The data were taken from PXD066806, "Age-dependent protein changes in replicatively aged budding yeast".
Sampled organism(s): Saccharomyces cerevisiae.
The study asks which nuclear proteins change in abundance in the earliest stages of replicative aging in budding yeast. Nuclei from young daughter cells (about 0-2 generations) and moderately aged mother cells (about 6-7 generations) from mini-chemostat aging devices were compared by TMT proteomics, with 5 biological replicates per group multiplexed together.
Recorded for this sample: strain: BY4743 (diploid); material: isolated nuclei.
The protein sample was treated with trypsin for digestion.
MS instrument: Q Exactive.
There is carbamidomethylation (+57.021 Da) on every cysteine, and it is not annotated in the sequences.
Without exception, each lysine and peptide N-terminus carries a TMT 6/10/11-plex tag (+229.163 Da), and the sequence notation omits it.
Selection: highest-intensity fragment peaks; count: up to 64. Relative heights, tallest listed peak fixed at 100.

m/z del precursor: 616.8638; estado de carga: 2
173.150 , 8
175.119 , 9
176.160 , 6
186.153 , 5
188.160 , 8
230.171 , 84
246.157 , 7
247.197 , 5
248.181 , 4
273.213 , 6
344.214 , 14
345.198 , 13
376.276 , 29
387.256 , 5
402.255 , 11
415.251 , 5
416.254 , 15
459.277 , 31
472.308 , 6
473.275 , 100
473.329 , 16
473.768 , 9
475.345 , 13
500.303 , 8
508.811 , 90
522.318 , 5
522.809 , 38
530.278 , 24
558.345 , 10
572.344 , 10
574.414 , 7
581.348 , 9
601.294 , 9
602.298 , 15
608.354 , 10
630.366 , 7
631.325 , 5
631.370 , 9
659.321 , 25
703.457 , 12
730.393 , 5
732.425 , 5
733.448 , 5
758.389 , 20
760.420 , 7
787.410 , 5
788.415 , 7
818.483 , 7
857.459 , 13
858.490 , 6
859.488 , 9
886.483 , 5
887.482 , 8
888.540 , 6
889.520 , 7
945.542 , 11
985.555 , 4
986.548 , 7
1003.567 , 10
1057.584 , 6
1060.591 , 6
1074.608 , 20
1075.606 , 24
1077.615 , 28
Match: NADEVVK
Posterior probability: 99%
Calculated mass: 1231.7178 Da; Explained intensity: 31%; Backbone bonds with an ion: 6 of 6; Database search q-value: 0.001; From protein: Uncharacterized mitochondrial membrane protein FMP10 (FMP10, P40098); Species: Saccharomyces cerevisiae
Ions assigned:
173.150 , 8 [?]
175.119 , 9 [?]
176.160 , 6 [?]
186.153 , 5 [?]
188.160 , 8 [?]
230.171 , 84 [whole tag]
246.157 , 7 [?]
247.197 , 5 [?]
248.181 , 4 [?]
273.213 , 6 [?]
344.214 , 14 [b1+]
345.198 , 13 [?]
376.276 , 29 [y1+]
387.256 , 5 [a2+]
402.255 , 11 [?]
415.251 , 5 [b2+]
416.254 , 15 [?]
459.277 , 31 [?]
472.308 , 6 [?]
473.275 , 100 [?]
473.329 , 16 [?]
473.768 , 9 [?]
475.345 , 13 [y2+]
500.303 , 8 [?]
508.811 , 90 [?]
522.318 , 5 [?]
522.809 , 38 [?]
530.278 , 24 [b3+]
558.345 , 10 [?]
572.344 , 10 [?]
574.414 , 7 [y3+]
581.348 , 9 [?]
601.294 , 9 [?]
602.298 , 15 [?]
608.354 , 10 [prec-NH3++]
630.366 , 7 [?]
631.325 , 5 [a4+]
631.370 , 9 [?]
659.321 , 25 [b4+]
703.457 , 12 [y4+]
730.393 , 5 [a5+]
732.425 , 5 [?]
733.448 , 5 [?]
758.389 , 20 [b5+]
760.420 , 7 [?]
787.410 , 5 [?]
788.415 , 7 [?]
818.483 , 7 [y5+]
857.459 , 13 [b6+]
858.490 , 6 [?]
859.488 , 9 [?]
886.483 , 5 [?]
887.482 , 8 [?]
888.540 , 6 [?]
889.520 , 7 [y6+]
945.542 , 11 [?]
985.555 , 4 [?]
986.548 , 7 [?]
1003.567 , 10 [?]
1057.584 , 6 [?]
1060.591 , 6 [?]
1074.608 , 20 [?]
1075.606 , 24 [?]
1077.615 , 28 [?]